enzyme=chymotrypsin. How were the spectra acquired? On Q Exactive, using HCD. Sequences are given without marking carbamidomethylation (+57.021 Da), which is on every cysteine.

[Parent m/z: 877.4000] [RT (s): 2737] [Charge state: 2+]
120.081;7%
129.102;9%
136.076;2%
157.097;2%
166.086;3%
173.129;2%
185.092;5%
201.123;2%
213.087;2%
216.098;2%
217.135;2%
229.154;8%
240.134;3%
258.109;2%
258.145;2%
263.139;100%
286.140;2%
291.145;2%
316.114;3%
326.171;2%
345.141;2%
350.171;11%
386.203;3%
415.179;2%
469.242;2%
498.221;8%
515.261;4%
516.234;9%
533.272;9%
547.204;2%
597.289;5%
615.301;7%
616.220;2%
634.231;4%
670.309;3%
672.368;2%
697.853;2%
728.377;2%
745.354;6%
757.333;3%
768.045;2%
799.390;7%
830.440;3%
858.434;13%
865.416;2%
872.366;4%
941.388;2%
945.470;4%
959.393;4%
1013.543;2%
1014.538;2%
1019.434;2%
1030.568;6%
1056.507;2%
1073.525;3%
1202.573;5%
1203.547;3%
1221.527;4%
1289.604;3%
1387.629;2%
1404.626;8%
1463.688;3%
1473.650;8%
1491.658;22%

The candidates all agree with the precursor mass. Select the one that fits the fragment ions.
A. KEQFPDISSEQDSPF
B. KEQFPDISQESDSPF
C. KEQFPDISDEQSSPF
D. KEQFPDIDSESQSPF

B
Counting the matched b and y ions gives 13 for A, 15 for B, 12 for C and 11 for D.

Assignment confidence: secure, 99%
Annotated peaks: y2 263.139, b13 1491.658, b7 858.434, y3 350.171, b4 533.272, b12 1404.626, b13-H2O 1473.650, immonium F 120.081, b6 745.354, b10 1202.573, SP internal 185.092, b4-H2O 515.261, y11 1221.527, b8 945.470, b9 1073.525, b2-H2O 240.134, a7 830.440, b11 1289.604, b3 386.203, y1 166.086, PDISQE internal 670.309, SQE internal 345.141, SQ internal 216.098, PDI internal 326.171, PD internal 213.087, b2 258.145, b9-NH3 1056.507, IS internal 201.123, EQ internal 258.109, IS-CO internal 173.129, SP-CO internal 157.097